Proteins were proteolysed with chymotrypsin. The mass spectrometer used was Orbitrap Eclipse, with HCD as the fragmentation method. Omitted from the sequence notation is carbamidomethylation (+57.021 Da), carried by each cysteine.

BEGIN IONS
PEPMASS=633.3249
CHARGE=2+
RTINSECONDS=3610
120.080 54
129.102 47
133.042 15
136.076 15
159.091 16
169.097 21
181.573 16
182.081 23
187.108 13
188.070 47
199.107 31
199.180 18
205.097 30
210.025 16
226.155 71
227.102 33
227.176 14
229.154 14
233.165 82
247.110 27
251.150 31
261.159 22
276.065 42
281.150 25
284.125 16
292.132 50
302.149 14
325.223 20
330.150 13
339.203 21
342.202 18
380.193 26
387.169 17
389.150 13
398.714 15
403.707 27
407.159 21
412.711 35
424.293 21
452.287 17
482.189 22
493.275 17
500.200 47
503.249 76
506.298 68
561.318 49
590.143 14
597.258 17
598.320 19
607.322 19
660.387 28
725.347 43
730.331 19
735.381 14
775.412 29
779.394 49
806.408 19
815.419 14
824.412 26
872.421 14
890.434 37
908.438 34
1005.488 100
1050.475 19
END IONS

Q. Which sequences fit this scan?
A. IFPEGSEPKVY
Probability: 0.99

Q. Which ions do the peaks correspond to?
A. 120.080 -> immonium F | 136.076 -> immonium Y | 182.081 -> y1 | 233.165 -> a2 | 261.159 -> b2 | 281.150 -> y2 | 284.125 -> int PEG | 325.223 -> int PKV | 500.200 -> int PEGSE | 503.249 -> y9^2 | 506.298 -> y4 | 779.394 -> y7 | 890.434 -> y8-18 | 908.438 -> y8 | 1005.488 -> y9